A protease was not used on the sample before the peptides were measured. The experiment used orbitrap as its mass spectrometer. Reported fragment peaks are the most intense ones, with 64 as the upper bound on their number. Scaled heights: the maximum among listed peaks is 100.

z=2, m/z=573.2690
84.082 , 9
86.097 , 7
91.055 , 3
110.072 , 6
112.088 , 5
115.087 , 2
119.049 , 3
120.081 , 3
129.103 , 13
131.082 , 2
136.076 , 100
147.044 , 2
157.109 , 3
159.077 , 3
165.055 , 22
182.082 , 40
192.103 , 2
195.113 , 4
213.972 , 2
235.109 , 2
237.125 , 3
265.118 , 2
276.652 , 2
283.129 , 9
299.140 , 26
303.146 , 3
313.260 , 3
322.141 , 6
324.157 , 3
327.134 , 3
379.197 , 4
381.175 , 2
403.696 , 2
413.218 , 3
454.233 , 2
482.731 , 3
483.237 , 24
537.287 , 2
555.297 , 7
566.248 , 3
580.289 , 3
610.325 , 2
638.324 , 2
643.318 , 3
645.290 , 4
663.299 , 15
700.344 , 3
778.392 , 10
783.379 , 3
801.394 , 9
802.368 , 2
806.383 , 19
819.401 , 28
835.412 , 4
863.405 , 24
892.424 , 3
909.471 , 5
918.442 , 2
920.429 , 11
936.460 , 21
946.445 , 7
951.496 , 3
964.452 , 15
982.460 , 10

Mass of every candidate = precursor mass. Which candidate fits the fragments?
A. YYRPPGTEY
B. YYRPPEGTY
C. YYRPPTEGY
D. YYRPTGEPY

Final answer: B, YYRPPEGTY.

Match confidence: high
Matched peaks: 182.082 y1 | 283.129 y2 | 566.248 y5 | 663.299 y6 | 819.401 y7 | 982.460 y8 | 327.134 b2 | 483.237 b3 | 580.289 b4 | 806.383 b6 | 403.696 b6(2+) | 863.405 b7 | 964.452 b8 | 482.731 b8(2+) | 265.118 y2-18 | 322.141 y3-18 | 645.290 y6-18 | 801.394 y7-18 | 802.368 y7-17 | 946.445 b8-18 | 299.140 a2 | 778.392 a6 | 835.412 a7 | 936.460 a8 | 131.082 int. GT-28 | 159.077 int. GT | 195.113 int. PP | 324.157 int. PPE | 381.175 int. PPEG | 112.088 imm(R-17) | 136.076 imm(Y)